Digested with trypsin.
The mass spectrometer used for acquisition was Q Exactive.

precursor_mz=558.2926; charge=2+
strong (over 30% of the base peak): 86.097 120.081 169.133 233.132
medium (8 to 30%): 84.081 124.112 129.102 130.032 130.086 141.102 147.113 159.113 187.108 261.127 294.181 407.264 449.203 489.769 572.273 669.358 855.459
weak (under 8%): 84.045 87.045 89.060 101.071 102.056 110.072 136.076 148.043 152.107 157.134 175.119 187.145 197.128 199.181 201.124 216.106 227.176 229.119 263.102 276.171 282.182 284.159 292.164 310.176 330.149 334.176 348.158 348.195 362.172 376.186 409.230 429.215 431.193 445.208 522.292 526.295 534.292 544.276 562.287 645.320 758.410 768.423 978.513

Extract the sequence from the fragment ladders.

The 2+ precursor ion, m/z 558.2926, has neutral mass 1114.571 Da.

y series read C-terminus first; origin at water plus a proton (19.018):
y1 147.113: +128.095 = K
y2 294.181: +147.068 = F
y3 407.264: +113.083 = L/I
y4 522.292: +115.028 = D
y5 669.358: +147.066 = F
y6 768.423: +99.065 = V
y7 855.459: +87.036 = S
Subtracting the last y ion from MH+: 260.12 = a gap, perhaps L/I + M(+15.99), or P + Y

Reading from the N-terminal end, the b series starts at a proton (1.007):
b2 261.127: +260.120 = a gap, perhaps L/I + M(+15.99), or P + Y
b3 348.158: +87.031 = S

The steps fix <gap 260.120>SVFDLFK, where a mass stands for residues that they leave open. L stands for leucine or isoleucine, which have the same mass.

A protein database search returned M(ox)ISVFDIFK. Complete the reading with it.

260.120 = M(ox)I (calculated 260.119)
The whole peptide comes to 1114.573 Da, against 1114.571 measured.

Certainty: 0.99
Interpreted peaks: 233.132 is a(2), 86.097 is immonium L/I, 120.081 is immonium F, 294.181 is y(2), 147.113 is y(1), 129.102 is y(1)-H2O, 449.203 is int(SVFD), 855.459 is y(7), 261.127 is b(2), 187.108 is int(SV), 669.358 is y(5), 84.081 is immonium K-NH3, 130.086 is y(1)-NH3, 159.113 is int(SV-CO), 407.264 is y(3), 522.292 is y(4), 197.128 is b(2)-CH4SO, 263.102 is int(FD), 376.186 is int(FDI), 362.172 is int(VFD), 526.295 is parent-CH4SO²⁺, 768.423 is y(6), 284.159 is b(3)-CH4SO, 276.171 is y(2)-H2O, 330.149 is b(3)-H2O, 348.158 is b(3), 334.176 is int(SVF), 201.124 is int(IS), 229.119 is int(DI), 645.320 is b(6)-CH4SO, 429.215 is b(4)-H2O, 758.410 is b(7)-CH4SO